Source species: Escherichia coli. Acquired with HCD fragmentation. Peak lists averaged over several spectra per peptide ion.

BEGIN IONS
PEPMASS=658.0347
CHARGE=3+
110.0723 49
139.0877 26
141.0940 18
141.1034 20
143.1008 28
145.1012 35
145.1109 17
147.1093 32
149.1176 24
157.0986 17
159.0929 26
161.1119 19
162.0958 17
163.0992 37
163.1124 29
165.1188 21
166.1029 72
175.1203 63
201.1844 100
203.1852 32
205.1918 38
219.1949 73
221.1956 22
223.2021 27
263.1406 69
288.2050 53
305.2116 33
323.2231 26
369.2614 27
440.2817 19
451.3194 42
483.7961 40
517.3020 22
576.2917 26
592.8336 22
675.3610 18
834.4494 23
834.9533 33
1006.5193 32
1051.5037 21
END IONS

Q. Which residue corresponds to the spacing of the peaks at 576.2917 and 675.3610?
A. Difference 99.0693, in line with valine (V) (residue mass 99.0684).

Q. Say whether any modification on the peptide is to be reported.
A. Yes - an iTRAQ 8-plex tag on the N-terminus and an iTRAQ 8-plex tag on K1.

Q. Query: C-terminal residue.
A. Arginine (R)

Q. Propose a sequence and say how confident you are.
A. (itraq8)-K(itraq8)NDSMLVGWASR (99%)

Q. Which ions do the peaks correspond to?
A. 159.0929 imm(W), 175.1203 y1, 305.2116 whole tag, 369.2614 b1^2, 483.7961 b3^2, 576.2917 y5, 592.8336 b5^2, 675.3610 y6, 1006.5193 y9

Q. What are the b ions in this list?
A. b1, b3 and b5.

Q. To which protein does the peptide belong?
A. Cardiolipin synthase A (clsA, P0A6H8), residues 371 to 382.